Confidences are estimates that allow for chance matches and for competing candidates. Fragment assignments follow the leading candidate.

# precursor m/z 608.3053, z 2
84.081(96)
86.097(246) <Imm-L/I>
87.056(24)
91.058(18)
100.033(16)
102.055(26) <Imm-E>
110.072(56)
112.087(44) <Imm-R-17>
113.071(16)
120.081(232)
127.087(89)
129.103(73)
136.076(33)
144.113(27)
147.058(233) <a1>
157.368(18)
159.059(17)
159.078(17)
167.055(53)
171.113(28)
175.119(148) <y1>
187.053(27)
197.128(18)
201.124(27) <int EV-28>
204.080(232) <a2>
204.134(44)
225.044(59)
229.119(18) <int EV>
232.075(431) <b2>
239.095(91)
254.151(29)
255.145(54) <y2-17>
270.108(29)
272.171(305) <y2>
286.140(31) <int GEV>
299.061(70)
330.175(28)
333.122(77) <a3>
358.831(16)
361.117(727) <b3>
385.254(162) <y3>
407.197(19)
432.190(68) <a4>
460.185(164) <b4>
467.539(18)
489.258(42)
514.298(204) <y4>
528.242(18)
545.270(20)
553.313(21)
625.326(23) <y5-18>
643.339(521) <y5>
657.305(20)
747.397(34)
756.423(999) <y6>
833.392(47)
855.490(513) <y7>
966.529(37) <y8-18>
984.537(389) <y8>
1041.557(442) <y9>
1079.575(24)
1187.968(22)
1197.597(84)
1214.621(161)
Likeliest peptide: [Carbamyl]-MGEVLEEIPR
Assignment confidence: 90%
Chemical formula: C51H86N14O18S; Cleavages seen: 9 of 9; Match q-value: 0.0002

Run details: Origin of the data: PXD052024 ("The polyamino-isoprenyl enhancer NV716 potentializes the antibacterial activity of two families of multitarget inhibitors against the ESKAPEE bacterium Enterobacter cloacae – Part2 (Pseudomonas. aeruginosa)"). The origin of the sample is Pseudomonas aeruginosa BWHPSA046. Target proteins of the cyclophostin/cyclipostin analog inhibitor probe CyC32yne were captured from a total lysate of Pseudomonas aeruginosa PAO1 by click-chemistry activity-based protein profiling. Probe-treated lysate was compared with a DMSO control lysate by label-free proteomics. Cleavage enzyme: trypsin. The experiment used Q Exactive Plus as its mass spectrometer. The peak lists were processed by MaxQuant, which moves fragments of known charge to their 1+ m/z.